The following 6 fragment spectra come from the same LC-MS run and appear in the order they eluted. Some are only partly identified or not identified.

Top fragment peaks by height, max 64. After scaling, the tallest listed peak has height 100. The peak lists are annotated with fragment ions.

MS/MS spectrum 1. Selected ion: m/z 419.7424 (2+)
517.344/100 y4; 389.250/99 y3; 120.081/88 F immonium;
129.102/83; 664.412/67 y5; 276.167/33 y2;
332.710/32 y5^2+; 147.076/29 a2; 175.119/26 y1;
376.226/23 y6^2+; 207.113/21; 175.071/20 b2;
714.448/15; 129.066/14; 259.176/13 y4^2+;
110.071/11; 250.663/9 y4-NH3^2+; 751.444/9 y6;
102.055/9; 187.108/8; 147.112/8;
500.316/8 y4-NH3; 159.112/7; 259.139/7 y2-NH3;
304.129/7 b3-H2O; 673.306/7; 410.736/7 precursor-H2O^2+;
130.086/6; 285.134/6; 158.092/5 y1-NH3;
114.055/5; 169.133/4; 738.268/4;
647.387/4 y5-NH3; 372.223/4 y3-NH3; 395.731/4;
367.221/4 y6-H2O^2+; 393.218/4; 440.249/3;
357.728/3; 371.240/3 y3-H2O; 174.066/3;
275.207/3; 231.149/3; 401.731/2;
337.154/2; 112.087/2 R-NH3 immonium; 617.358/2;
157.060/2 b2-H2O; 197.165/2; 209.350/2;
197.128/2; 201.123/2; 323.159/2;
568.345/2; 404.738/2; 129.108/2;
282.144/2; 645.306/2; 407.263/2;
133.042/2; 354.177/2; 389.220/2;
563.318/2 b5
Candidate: SSFKITR
Estimated probability: 0.99
Other possibilities: n/a

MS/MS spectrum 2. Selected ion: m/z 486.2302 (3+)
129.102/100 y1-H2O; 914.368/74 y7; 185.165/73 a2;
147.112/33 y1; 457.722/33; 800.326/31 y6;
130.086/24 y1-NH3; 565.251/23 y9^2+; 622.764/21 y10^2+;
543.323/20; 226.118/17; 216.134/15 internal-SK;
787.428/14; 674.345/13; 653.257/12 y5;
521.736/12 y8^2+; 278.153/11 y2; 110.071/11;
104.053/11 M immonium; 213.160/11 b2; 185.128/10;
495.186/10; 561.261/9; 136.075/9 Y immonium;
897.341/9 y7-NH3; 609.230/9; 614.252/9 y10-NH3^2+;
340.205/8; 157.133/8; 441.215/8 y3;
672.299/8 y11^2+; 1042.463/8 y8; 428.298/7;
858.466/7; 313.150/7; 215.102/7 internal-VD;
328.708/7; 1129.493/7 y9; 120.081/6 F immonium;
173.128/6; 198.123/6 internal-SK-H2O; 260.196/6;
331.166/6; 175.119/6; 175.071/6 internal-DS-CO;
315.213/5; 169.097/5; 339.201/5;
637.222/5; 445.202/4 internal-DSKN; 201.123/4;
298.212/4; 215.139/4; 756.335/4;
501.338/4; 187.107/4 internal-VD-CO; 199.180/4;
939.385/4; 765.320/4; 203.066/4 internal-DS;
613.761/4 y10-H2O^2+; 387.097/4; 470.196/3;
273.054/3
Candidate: LVDSKNFD[Dehydrated]DYMK
Estimated probability: 0.45
Other possibilities: LVDSKNFDD[Dehydrated]YMK (0.45)

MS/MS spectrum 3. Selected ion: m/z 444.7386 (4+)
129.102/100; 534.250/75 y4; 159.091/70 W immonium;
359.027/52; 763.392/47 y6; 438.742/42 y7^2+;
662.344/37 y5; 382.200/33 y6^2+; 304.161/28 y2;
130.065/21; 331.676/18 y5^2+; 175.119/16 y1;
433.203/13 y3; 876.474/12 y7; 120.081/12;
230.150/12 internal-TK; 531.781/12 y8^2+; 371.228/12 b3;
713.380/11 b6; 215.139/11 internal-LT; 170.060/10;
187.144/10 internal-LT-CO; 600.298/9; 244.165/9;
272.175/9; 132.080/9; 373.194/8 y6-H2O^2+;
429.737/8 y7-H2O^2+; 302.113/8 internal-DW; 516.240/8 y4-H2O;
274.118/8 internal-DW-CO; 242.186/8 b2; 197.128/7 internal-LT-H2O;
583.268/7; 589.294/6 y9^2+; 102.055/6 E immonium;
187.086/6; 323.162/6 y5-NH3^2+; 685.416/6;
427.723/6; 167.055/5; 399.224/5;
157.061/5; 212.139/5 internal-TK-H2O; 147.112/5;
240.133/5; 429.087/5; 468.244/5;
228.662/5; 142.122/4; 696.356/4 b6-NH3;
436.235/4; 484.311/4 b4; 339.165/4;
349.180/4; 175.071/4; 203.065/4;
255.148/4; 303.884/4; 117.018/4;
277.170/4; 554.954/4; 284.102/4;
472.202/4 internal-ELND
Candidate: LKELNDWLTKTEER picked at isotope +1
Estimated probability: 0.99
Other possibilities: n/a

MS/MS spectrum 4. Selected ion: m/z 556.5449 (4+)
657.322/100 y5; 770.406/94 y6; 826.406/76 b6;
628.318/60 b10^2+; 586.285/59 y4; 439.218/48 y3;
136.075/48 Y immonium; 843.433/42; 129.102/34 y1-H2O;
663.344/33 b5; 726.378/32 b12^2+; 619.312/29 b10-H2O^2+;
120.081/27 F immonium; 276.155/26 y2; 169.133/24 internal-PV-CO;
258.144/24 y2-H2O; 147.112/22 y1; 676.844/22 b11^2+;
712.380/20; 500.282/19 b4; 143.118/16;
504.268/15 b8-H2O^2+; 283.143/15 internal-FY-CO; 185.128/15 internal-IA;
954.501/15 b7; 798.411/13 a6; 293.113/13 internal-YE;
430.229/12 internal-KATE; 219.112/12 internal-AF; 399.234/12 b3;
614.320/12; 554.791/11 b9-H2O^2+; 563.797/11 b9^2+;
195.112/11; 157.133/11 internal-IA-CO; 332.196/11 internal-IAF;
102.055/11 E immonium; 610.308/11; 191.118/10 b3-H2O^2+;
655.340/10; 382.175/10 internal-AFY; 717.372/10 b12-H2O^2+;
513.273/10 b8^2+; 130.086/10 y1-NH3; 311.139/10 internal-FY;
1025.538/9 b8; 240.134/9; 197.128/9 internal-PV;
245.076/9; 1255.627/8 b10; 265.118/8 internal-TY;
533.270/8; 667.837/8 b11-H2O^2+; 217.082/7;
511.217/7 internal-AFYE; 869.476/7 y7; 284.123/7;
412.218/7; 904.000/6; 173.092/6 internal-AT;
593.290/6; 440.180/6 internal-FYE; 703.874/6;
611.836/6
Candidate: RLETYYKATEPVIAFYEK picked at isotope +2
Estimated probability: 0.99
Other possibilities: n/a

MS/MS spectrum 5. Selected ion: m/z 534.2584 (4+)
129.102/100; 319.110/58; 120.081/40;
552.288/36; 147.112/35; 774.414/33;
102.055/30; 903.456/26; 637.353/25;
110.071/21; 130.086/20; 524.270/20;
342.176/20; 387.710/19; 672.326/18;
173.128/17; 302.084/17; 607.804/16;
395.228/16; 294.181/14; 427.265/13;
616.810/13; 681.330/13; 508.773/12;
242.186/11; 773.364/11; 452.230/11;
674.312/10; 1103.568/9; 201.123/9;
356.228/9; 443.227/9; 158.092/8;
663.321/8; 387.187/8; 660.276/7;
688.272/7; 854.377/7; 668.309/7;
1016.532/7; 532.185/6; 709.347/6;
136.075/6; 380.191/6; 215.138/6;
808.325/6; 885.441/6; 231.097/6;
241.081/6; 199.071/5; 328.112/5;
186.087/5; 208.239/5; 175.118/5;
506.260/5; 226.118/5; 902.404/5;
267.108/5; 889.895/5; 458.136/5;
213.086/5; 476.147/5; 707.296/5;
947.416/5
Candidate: unknown

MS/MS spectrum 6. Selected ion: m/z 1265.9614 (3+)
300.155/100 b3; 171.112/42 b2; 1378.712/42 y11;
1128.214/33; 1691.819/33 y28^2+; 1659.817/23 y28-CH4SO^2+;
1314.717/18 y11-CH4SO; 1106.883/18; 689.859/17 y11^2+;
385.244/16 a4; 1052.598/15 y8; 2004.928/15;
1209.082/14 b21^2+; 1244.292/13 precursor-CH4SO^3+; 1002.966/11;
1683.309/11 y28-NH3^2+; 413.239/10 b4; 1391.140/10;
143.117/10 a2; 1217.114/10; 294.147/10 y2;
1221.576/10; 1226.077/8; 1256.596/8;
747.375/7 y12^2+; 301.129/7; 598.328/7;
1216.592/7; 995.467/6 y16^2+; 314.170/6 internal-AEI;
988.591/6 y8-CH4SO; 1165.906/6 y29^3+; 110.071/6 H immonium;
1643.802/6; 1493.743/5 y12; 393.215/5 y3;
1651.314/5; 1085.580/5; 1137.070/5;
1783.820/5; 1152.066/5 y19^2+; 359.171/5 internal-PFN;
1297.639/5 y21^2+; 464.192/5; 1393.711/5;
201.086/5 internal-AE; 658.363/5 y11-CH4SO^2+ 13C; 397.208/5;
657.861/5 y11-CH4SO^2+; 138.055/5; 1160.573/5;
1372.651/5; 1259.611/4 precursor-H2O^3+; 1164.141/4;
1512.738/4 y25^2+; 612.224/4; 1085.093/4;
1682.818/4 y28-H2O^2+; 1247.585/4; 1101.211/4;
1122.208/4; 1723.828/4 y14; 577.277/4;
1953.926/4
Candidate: VAEIPFNSTNKYQLSIHETEDPNDNRYLLVM[Oxidation]K picked at isotope +1
Estimated probability: 0.90
Other possibilities: n/a

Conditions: The sample is from Homo sapiens. Experimental condition: material: right atrium biopsy; clinical group: mitral valve regurgitation; fraction: 3. Cleaved with trypsin. MS instrument: Q Exactive | fragmentation: HCD.